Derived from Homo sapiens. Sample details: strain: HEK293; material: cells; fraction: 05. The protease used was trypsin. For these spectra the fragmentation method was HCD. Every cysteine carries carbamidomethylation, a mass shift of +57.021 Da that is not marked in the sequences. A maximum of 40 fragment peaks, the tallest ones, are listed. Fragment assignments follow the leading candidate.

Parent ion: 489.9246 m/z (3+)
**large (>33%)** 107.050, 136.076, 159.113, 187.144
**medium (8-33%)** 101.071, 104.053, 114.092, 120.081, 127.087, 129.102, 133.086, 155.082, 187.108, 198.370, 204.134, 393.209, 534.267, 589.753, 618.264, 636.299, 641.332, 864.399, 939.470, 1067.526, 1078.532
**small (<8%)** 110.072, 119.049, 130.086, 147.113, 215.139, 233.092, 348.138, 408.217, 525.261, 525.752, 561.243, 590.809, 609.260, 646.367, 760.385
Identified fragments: {"imm(Q)": 101.071, "imm(F)": 120.081, "int(PG-28)": 127.087, "y1-18": 129.102, "y1-17": 130.086, "imm(Y)": 136.076, "y1": 147.113, "int(PG)": 155.082, "a2": 159.113, "b2": 187.108, "int(TL-28)": 187.144, "y2": 204.134, "int(TL)": 215.139, "y9-18^2": 525.261, "y9-17^2": 525.752, "y9^2": 534.267, "y10^2": 590.809, "y6": 636.299, "y11^2": 641.332, "y8": 939.470, "y9": 1067.526}
Possible identities:
1) SVTLQFRPGYDGK 99%
Modifications: none; Calculated mass: 1466.7518 Da; Share of listed intensity explained: 66%; Cleavages seen: 7 of 12; Source protein: Protein sidekick-2 (SDK2, Q58EX2); Location: 1008-1020; Stretches of unproven order: S1-V2, F6-R7, P8-D11